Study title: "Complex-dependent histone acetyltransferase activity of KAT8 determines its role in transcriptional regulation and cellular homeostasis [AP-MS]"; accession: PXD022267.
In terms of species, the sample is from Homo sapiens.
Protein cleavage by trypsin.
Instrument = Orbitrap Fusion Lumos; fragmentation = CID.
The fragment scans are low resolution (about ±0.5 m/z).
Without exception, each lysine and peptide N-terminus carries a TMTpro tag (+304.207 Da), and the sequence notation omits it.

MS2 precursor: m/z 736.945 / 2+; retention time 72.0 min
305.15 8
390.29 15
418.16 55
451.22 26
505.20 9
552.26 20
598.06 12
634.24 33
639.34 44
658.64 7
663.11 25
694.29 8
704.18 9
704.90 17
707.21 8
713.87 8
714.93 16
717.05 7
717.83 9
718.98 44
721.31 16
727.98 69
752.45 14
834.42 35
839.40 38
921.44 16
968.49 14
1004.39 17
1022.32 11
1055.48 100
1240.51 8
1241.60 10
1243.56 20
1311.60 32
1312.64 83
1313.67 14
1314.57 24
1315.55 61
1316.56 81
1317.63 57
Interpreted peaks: 727.98 (precursor-H2O++), 639.34 (y3+), 839.40 (y5+), 834.42 (b5+), 634.24 (b3+), 451.22 (y1+), 552.26 (y2+), 1004.39 (b7-H2O+), 721.31 (b4+), 921.44 (b6+), 752.45 (y4+), 968.49 (y6+), 505.20 (b2+)
Proposed sequence: SLESISTK, highly likely
PTMs: only the fixed ones; Matched intensity: 32%; Source protein: Probable ATP-dependent RNA helicase DDX60-like (DDX60L, Q5H9U9); Protein positions: 530-537; Organism: Homo sapiens